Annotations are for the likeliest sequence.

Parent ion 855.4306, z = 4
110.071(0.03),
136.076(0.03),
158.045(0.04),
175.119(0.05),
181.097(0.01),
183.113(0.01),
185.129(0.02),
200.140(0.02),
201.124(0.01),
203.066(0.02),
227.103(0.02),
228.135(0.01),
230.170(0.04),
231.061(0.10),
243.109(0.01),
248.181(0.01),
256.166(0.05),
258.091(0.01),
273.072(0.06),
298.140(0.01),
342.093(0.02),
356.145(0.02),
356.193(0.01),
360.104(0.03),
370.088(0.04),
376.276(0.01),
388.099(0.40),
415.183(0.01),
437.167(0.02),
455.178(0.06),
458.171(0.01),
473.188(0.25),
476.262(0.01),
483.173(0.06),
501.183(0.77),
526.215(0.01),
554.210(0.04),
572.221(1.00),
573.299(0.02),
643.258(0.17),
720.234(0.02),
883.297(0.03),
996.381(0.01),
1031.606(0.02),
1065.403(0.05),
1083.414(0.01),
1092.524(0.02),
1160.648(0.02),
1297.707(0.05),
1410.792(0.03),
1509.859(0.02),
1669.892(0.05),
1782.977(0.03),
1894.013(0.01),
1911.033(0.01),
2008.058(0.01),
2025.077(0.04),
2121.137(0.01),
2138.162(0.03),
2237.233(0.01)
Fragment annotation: 175.12 -> y1 | 573.30 -> y5 | 1031.61 -> y7 | 1160.65 -> y8 | 1297.71 -> y9 | 1410.79 -> y10 | 1509.86 -> y11 | 1669.89 -> y12 | 1782.98 -> y13 | 1911.03 -> y14 | 2025.08 -> y15 | 2138.16 -> y16 | 2237.23 -> y17 | 720.23 -> b6 | 883.30 -> b7 | 996.38 -> b8 | 1083.41 -> b9 | 1894.01 -> y14-NH3 | 2008.06 -> y15-NH3 | 2121.14 -> y16-NH3 | 181.10 -> b2-CH4SO | 1065.40 -> b9-H2O | 110.07 -> imm H | 136.08 -> imm Y | 230.17 -> tag ion
Rank 1: M(+15.99)PC(+57.02)AEDYLSVVLNQLC(+57.02)VLHEK(+229.16)TPVSDR
Conf.: 70%
Lower-ranked matches: MP(+15.99)C(+57.02)AEDYLSVVLNQLC(+57.02)VLHEK(+229.16)TPVSDR (20%)
The fragments leave the site open.
Observed mass: 3417.693 Da

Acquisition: Sample origin: Homo sapiens. Sample conditions: material: esophageal biopsy; multiplexed: Barrett's esophagus, paired adjacent normal and non-Barrett's control biopsies. The protein sample was treated with trypsin for digestion. Data acquired on Q Exactive HF-X. Where isotope peaks gave a fragment's charge, it was converted to its singly charged m/z.